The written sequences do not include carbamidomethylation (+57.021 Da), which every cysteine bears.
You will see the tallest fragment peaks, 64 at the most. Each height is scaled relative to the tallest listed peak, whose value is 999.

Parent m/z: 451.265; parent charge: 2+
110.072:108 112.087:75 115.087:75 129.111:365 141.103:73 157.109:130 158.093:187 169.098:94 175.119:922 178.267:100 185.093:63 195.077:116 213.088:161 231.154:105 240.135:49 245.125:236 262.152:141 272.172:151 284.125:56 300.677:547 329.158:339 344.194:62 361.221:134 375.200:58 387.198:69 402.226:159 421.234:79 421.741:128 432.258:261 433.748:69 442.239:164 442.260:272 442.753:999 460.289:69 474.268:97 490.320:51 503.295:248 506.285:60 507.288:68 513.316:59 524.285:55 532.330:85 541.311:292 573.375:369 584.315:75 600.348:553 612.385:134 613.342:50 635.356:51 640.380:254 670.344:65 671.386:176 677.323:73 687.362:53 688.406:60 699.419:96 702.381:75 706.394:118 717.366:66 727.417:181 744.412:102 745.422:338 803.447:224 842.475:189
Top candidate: RGN[Deamidated]IVVSR, very strong
Modified residues: deamidation on N3
Formula: C37H68N14O12
Cleavages seen: 7 of 7
Protein's organism: Rhizobium etli
Precursor neutral mass: 900.515 Da
Fragment assignments:
112.09 immonium R-NH3
157.11 y1-H2O
158.09 y1-NH3
175.12 y1
245.13 y2-NH3
262.15 y2
329.16 b3
344.19 y3-NH3
361.22 y3
442.24 b4
442.26 p-H2O++
442.75 p-NH3++
460.29 y4
513.32 a5
524.29 b5-NH3
541.31 b5
573.38 y5
612.39 a6
640.38 b6
688.41 y6
699.42 a7
727.42 b7
745.42 y7

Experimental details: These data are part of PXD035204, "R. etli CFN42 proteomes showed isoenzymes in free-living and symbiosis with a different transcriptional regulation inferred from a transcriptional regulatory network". Sample from Rhizobium etli CFN 42. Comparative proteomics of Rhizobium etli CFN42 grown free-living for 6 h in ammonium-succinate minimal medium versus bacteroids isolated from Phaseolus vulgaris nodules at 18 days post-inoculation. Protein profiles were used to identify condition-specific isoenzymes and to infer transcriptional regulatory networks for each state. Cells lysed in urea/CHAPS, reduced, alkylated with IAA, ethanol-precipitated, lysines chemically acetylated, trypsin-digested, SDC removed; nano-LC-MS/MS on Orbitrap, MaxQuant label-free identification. Sample details: strain: CFN42; material: free-living cells; setting: free-living culture; time: 6 h growth; medium: minimal medium with ammonium chloride and succinate. The protease used was trypsin. Setup: LTQ, HCD.